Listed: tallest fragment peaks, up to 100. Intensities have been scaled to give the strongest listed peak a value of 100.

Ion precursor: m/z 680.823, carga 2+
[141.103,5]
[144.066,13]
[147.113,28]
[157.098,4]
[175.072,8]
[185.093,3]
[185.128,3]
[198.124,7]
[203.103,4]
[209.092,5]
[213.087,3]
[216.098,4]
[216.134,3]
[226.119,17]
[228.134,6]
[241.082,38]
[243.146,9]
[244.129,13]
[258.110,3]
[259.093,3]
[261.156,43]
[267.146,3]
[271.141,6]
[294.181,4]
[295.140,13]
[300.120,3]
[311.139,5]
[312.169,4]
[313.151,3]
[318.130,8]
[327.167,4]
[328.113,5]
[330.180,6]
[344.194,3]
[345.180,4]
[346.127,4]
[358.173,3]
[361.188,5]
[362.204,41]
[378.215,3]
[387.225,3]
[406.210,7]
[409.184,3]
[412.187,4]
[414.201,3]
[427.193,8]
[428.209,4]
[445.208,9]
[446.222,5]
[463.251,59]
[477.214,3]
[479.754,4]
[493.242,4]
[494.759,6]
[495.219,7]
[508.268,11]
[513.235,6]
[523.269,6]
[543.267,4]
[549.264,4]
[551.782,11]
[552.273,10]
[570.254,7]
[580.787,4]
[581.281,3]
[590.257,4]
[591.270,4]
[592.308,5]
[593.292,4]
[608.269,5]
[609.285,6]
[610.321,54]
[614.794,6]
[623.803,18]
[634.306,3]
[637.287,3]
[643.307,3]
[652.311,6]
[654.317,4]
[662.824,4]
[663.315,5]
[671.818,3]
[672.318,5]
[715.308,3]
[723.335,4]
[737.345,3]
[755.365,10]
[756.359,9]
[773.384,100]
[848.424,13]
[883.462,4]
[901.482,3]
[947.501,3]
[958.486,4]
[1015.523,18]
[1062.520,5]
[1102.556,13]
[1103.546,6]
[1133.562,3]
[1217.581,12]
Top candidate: (+42.01)-TDSK(+114.04)YFTTNK, probability 99%
Mods: acetylation on the N-terminus and a diglycine remnant of ubiquitin on K4
Theoretical neutral mass: 1359.6307 Da
Explained intensity: 67%
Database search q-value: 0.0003
From protein: AP-2 complex subunit beta (AP2B1, P63010)
Residues: 2-11
Species: Homo sapiens
Peak annotations:
  144.07 b_1
  147.11 y_1
  185.09 int(TT-H2O)
  203.10 int(TT)
  216.10 int(TN)
  241.08 b_2-H2O
  243.15 y_2-H2O
  244.13 y_2-NH3
  259.09 b_2
  261.16 y_2
  311.14 int(YF)
  312.17 int(SK(+114.04)-H2O)
  318.13 a_3
  328.11 b_3-H2O
  330.18 int(SK(+114.04))
  344.19 y_3-H2O
  345.18 y_3-NH3
  346.13 b_3
  362.20 y_3
  378.22 int(K(+114.04)Y-CO)
  406.21 int(K(+114.04)Y)
  412.19 int(YFT)
  427.19 int(DSK(+114.04)-H2O)
  445.21 int(DSK(+114.04))
  446.22 y_4-NH3
  463.25 y_4
  493.24 int(SK(+114.04)Y)
  508.27 y_7(2+)
  513.24 int(YFTT)
  543.27 y_8-NH3(2+)
  551.78 y_8(2+)
  570.25 b_4-H2O
  592.31 y_5-H2O
  593.29 y_5-NH3
  608.27 int(DSK(+114.04)Y)
  610.32 y_5
  671.82 precursor-H2O(2+)
  672.32 precursor-H2O(2+) isotope
  756.36 y_6-NH3
  773.38 y_6
  1015.52 y_7
  1102.56 y_8
  1217.58 y_9

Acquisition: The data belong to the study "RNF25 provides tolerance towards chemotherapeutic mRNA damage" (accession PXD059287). This sample is of Homo sapiens origin. The sample: strain: HAP1; material: cells; dose: 5 µM; time: 4 hours; extract: diGly (ubiquitin remnant) peptide enrichment. Digestion protease: trypsin. Mass spectrometer: Q Exactive Plus. Fragmentation method: HCD.